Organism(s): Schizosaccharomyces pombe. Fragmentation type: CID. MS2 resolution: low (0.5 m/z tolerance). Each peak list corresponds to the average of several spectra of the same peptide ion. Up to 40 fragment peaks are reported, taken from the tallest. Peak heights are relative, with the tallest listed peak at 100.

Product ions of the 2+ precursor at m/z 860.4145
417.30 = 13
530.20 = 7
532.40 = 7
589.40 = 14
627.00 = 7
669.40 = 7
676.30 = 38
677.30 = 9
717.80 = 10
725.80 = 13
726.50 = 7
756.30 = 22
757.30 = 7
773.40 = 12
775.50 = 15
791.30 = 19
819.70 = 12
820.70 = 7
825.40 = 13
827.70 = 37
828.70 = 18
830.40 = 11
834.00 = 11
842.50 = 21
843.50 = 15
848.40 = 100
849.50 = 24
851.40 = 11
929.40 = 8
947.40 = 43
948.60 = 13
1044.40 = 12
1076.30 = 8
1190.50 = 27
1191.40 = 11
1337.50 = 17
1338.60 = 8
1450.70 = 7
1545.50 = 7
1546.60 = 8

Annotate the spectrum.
{"y3": 417.30, "y4": 532.40, "y5": 589.40, "y6": 676.30, "y7": 791.30, "y8": 848.40, "y9": 947.40, "y11": 1190.50, "y12": 1337.50, "y12(2+)": 669.40, "y13": 1450.70, "y13(2+)": 725.80, "y14(2+)": 775.50, "b5": 530.20, "b7": 773.40, "b10": 1044.40, "b15": 1545.50, "y8-H2O": 830.40, "b7-NH3": 756.30, "b9 or y9-H2O": 929.40, "precursor-H2O(2+)": 851.40, "y6 13C": 677.30, "b7-NH3 13C": 757.30, "y8 13C": 849.50, "y9 13C": 948.60, "y11 13C": 1191.40, "y12 13C": 1338.60, "b15 13C": 1546.60}

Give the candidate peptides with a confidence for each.
VAVLM(+15.99)NEVGDSGDLER
Confidence in the match: near certain
Close rivals: none in contention